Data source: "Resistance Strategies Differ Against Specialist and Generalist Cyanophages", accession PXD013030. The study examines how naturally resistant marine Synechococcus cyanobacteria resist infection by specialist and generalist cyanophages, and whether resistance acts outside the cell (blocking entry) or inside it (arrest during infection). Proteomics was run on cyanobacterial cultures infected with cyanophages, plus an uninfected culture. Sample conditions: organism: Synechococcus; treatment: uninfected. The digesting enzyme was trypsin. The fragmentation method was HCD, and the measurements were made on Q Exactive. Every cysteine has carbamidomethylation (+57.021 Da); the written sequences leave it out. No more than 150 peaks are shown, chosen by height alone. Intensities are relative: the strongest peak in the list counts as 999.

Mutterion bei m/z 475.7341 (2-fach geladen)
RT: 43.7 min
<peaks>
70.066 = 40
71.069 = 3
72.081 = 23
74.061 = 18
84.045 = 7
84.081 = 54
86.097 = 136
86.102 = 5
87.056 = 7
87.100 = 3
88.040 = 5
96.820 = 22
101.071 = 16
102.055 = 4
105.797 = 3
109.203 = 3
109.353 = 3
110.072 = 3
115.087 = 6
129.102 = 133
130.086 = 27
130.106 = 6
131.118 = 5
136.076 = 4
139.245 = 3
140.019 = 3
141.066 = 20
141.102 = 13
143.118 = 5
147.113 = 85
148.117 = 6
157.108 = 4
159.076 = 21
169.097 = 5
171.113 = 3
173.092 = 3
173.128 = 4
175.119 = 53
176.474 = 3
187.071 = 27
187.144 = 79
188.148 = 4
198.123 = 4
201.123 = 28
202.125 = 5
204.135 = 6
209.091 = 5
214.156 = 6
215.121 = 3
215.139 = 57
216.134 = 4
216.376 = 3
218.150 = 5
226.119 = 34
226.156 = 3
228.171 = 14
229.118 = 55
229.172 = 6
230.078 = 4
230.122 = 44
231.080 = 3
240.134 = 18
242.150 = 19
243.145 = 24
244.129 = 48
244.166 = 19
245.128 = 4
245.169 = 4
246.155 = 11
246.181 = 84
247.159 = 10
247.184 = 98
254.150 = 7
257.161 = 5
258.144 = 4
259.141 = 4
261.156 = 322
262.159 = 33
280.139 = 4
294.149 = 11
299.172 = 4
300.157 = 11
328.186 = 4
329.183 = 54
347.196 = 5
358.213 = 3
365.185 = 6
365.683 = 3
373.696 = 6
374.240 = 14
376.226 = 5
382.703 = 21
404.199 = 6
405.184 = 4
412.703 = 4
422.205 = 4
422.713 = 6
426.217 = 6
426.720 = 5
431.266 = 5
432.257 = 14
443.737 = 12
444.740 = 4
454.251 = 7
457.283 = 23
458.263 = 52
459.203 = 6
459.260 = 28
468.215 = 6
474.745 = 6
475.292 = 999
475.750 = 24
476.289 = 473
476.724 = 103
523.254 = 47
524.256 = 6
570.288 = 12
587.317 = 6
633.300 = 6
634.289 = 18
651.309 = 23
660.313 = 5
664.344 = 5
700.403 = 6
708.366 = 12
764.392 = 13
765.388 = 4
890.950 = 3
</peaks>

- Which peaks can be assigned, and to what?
  y1 +K = 147.113; y2 +M(+15.99) = 294.149; y3 +Q = 422.205; y4 +T = 523.254; y5 +Q = 651.309; y6 +L = 764.392; y6++ = 382.703; b2 +AD = 187.071; b3 +L = 300.157; y1-H2O = 129.102; y1-NH3 = 130.086; y3-H2O = 404.199; y3-NH3 = 405.184; y4-CH4SO = 459.260; y5-CH4SO = 587.317; y5-H2O = 633.300; y5-NH3 = 634.289; y6-CH4SO = 700.403; y6-H2O++ = 373.696; a2 = 159.076; p-CH4SO++ = 443.737; imm(T) = 74.061; imm(Q-NH3) = 84.045; imm(K-NH3) = 84.081; imm(L/I) = 86.097; imm(D) = 88.040; imm(Q) = 101.071; imm(L/I) 13C = 87.100; y1-H2O 13C = 130.106; y1 13C = 148.117; y4 13C = 524.256

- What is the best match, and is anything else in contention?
  ADLQTQM(+15.99)K - firm

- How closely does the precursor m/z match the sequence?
  The mass error is -0.2 ppm, as the calculated m/z is 475.7342.

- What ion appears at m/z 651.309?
  m/z 651.309 is identified as y5, representing the last 5 residues (QTQMK), charge 1+.

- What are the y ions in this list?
  y1, y2, y3, y4, y5 and y6.

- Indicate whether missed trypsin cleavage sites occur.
  No.